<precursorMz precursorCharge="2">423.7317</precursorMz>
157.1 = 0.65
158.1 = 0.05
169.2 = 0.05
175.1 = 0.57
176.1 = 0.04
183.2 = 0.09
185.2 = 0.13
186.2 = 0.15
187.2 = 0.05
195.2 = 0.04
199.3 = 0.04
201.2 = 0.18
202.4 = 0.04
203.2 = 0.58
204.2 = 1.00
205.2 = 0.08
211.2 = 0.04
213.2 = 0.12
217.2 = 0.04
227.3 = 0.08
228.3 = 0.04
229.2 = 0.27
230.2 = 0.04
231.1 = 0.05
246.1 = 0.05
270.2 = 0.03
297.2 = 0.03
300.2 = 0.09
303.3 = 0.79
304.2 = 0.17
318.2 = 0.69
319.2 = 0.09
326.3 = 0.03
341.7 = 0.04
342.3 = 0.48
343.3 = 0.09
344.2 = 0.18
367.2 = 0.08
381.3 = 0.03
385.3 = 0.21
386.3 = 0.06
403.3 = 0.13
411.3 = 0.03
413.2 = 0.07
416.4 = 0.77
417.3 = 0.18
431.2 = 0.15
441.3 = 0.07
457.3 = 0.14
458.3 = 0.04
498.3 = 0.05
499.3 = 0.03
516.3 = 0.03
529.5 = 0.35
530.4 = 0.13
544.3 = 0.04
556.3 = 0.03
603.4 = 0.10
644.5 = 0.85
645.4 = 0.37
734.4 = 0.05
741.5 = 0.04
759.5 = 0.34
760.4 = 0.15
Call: SDDILVGK
Match confidence: 99%
Other candidates: none
Elemental formula: C36H63N9O14 | Monoisotopic mass: 845.4494 Da | Matched intensity: 64% | Order not shown by the fragments: G7-K8
What each peak is: 175.1 = a2, 185.2 = b2-H2O, 186.2 = y2-H2O, 203.2 = b2, 204.2 = y2, 300.2 = b3-H2O, 303.3 = y3, 318.2 = b3, 413.2 = b4-H2O, 416.4 = y4, 417.3 = y4 M+1, 431.2 = b4, 516.3 = a5, 529.5 = y5, 530.4 = y5 M+1, 544.3 = b5, 644.5 = y6, 645.4 = y6 M+1, 741.5 = y7-H2O, 759.5 = y7, 760.4 = y7 M+1

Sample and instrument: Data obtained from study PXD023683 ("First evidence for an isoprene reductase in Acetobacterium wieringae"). The sample: organism: enrichment culture (Acetobacterium wieringae and Comamonas sp.); material: cells; medium: H2/bicarbonate minimal medium; treatment: no isoprene; time: 10 days. For digestion, trypsin was used. The mass spectrometer used was Orbitrap Fusion Lumos, with HCD as the fragmentation method. Low-resolution MS/MS; allow 0.5 m/z on fragment masses.